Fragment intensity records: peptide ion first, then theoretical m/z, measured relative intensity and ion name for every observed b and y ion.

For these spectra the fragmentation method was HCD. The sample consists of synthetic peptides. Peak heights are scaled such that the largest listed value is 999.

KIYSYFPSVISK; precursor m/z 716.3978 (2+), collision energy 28
147.113	75	y1+
234.145	342	y2+
242.186	205	b2+
347.229	158	y3+
389.229	4	y7++
405.250	117	b3+
446.297	34	y4+
492.282	52	b4+
493.753	9	b8++
533.329	24	y5+
543.287	7	b9++
595.808	16	y10++
630.382	506	y6+
643.345	23	b11++
652.350	9	y11++
655.345	105	b5+
777.451	315	y7+
802.413	169	b6+
899.466	13	b7+
940.514	204	y8+
986.498	48	b8+
1027.546	389	y9+
1085.567	187	b9+
1190.609	999	y10+
1198.651	160	b10+
1285.683	48	b11+
1303.693	240	y11+

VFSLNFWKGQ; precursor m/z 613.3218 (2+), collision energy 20
147.076	131	y1+
204.098	299	y2+
247.144	759	b2+
332.193	329	y3+
334.176	372	b3+
390.195	17	y6++
446.737	27	y7++
447.260	96	b4+
490.253	195	y8++
511.777	7	b8++
518.272	638	y4+
540.287	13	b9++
561.303	169	b5+
563.788	178	y9++
665.341	444	y5+
708.372	119	b6+
779.383	716	y6+
892.468	208	y7+
894.451	81	b7+
979.500	999	y8+
1022.546	90	b8+
1079.567	98	b9+
1126.568	60	y9+

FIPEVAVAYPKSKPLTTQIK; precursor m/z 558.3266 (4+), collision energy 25
147.113	9	y1+
260.197	3	y2+
261.160	183	b2+
339.210	1	y9+++
388.255	1	y3+
400.747	22	y7++
414.259	11	y11+++
464.795	2	y8++
468.613	3	y12+++
492.292	2	y13+++
508.311	4	y9++
525.315	4	y14+++
548.994	12	y15+++
582.017	34	y16+++
586.324	15	b5+
590.351	8	y5+
620.885	39	y11++
625.031	15	y17+++
657.382	999	y18+++
695.077	4	y19+++
702.417	13	y12++
703.435	6	y6+
737.935	41	y13++
787.469	29	y14++
800.488	22	y7+
822.988	47	y15++
872.522	63	y16++
937.043	19	y17++
1015.615	3	y9+
1240.762	2	y11+

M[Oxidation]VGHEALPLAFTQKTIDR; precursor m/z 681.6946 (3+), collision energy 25
175.119	516	y1+
247.111	247	b2+
304.133	149	b3+
316.690	69	y5++
377.681	69	b7++
403.230	126	y3+
426.208	592	b8++
431.243	399	y7++
441.191	210	b4+
482.750	266	b9++
504.278	647	y4+
504.777	481	y8++
518.268	397	b10++
540.296	251	y9++
570.234	152	b5+
632.373	597	y5+
641.271	122	b6+
642.326	193	b12++
645.364	919	y11++
701.906	148	y12++
737.425	582	y13++
754.355	999	b7+
760.431	511	y6+
801.946	496	y14++
861.479	533	y7+
870.476	434	y15++
898.986	939	y16++
934.982	467	b17++
948.521	113	y17++
964.492	325	b9+
1008.547	495	y8+
1035.529	438	b10+
1079.584	338	y9+
1182.598	132	b11+
1289.721	256	y11+

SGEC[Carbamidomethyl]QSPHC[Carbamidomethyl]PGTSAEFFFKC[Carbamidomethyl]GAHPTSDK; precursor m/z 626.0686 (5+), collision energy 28
145.061	592	b2+
147.113	360	y1+
274.103	248	b3+
274.140	172	y5++
349.172	68	y3+
434.134	77	b4+
450.219	129	y4+
465.556	106	y12+++
486.714	82	y9++
514.578	189	y13+++
547.272	999	y5+
550.761	168	y10++
624.296	480	y11++
684.331	155	y6+
695.323	608	y19+++
697.830	396	y12++
748.666	283	y20+++
755.368	224	y7+
771.364	532	y13++
794.353	258	y21+++
812.390	222	y8+
826.704	125	y22+++
835.885	280	y14++
855.714	117	y23+++
871.404	170	y15++
914.920	229	y16++
965.444	100	y17++
972.420	276	y9+
993.954	88	y18++
1042.481	274	y19++
1100.515	89	y10+

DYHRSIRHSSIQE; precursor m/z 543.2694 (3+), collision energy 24
148.060	382	y1+
276.119	160	y2+
389.203	15	y3+
464.741	15	b7++
485.259	237	y8++
533.271	50	b8++
576.786	30	b9++
606.826	10	y10++
620.302	232	b10++
675.355	24	y11++
676.845	999	b11++
740.874	661	b12++

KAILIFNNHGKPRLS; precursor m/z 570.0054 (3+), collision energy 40
106.050	68	y1+
110.071	475	imm H
200.139	189	b2+
219.134	24	y2+
313.223	129	b3+
375.235	47	y3+
397.735	233	y7++
426.307	96	b4+
454.757	65	y8++
472.288	871	y4+
511.778	132	y9++
539.392	59	b5+
585.312	417	y10++
600.383	174	y5+
641.854	211	y11++
657.404	999	y6+
698.396	245	y12++
754.938	55	y13++
790.457	89	y14++
794.463	398	y7+
908.506	215	y8+
1022.549	316	y9+
1169.617	417	y10+
1282.702	178	y11+

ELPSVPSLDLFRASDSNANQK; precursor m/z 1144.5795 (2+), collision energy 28
147.113	11	y1+
243.134	85	b2+
275.171	51	y2+
340.187	26	b3+
389.214	79	y3+
427.219	53	b4+
460.251	46	y4+
526.287	100	b5+
574.294	23	y5+
661.326	229	y6+
776.353	25	y7+
823.456	21	b8+
863.385	30	y8+
881.940	527	y16++
931.474	76	y17++
934.422	36	y9+
938.483	22	b9+
950.476	32	b18++
1023.516	999	y19++
1071.527	32	b20++
1080.058	49	y20++
1090.524	34	y10+
1237.592	27	y11+
1350.676	90	y12+
1465.703	30	y13+
1627.833	73	b15+
1762.872	318	y16+

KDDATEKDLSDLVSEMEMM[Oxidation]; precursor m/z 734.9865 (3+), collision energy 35
166.053	999	y1+
244.129	178	b2+
297.094	960	y2+
359.156	101	b3+
426.136	112	y3+
430.193	95	b4+
452.206	103	b8++
508.748	80	b9++
531.241	105	b5+
552.264	122	b10++
557.177	47	y4+
609.778	459	b11++
660.284	174	b6+
666.320	493	b12++
715.854	325	b13++
759.370	177	b14++
788.378	117	b7+
823.891	314	b15++
889.412	110	b16++
903.405	135	b8+
953.933	63	b17++
1016.490	81	b9+
1103.521	43	b10+
1218.548	91	b11+
1331.633	72	b12+

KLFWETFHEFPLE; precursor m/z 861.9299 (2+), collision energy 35
148.060	64	y1+
242.186	130	b2+
261.145	319	y2+
358.197	999	y3+
386.187	83	y6++
389.255	135	b3+
505.266	238	y4+
545.279	335	b8++
575.334	56	b4+
609.801	540	b9++
634.308	31	y5+
683.335	212	b10++
704.377	84	b5+
731.861	68	b11++
771.367	87	y6+
788.403	43	b12++
805.424	48	b6+
918.436	28	y7+
952.493	221	b7+
1019.483	26	y8+
1089.552	126	b8+
1148.526	37	y9+
1218.594	203	b9+
1334.605	49	y10+
1365.663	181	b10+
1481.674	25	y11+

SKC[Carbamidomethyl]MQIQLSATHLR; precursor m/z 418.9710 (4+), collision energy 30
175.119	338	y1+
213.135	120	y3++
216.134	132	b2+
263.658	172	y4++
288.203	233	y2+
299.177	143	y5++
318.136	70	b5++
342.693	448	y6++
374.678	17	b6++
376.165	212	b3+
399.235	284	y7++
425.262	347	y3+
463.264	14	y8++
507.205	171	b4+
526.310	444	y4+
597.347	376	y5+
635.264	269	b5+
684.379	999	y6+
748.348	75	b6+
797.463	297	y7+
925.521	49	y8+